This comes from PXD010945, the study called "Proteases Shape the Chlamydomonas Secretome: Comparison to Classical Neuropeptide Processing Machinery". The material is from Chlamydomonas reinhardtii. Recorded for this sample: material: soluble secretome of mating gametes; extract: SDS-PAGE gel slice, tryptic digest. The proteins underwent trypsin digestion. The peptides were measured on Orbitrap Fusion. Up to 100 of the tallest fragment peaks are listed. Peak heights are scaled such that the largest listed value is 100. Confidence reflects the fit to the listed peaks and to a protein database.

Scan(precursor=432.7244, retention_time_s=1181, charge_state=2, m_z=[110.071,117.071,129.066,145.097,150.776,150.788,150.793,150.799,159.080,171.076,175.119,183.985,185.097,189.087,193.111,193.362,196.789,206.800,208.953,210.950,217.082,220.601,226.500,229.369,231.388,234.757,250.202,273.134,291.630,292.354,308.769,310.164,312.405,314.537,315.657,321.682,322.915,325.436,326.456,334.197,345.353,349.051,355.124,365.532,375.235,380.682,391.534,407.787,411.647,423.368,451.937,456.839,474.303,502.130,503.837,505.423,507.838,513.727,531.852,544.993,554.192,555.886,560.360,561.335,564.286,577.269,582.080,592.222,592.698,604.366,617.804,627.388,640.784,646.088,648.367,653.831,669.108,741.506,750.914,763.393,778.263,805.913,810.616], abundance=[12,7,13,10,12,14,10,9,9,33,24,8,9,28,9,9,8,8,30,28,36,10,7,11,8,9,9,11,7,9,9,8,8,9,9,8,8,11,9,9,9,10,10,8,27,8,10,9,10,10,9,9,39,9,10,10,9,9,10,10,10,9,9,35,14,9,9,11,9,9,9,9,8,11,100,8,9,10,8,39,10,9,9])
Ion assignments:
  648.367 y6
  763.393 y7
  474.303 y4
  217.082 b2
  561.335 y5
  189.087 a2
  375.235 y3
  175.119 y1
Suggested sequence: TDSSVTVR
Match confidence: 99%
Modifications: none
Molecular formula: C34H61N11O15
Error: -0.7 ppm
Matched intensity: 30%
Bonds covered: 6 of 7
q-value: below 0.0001
Protein match: Alpha-2-macroglobulin domain-containing protein (CHLRE_16g677205v5, A0A2K3CVV5)
Location: 1490-1497
Species: Chlamydomonas reinhardtii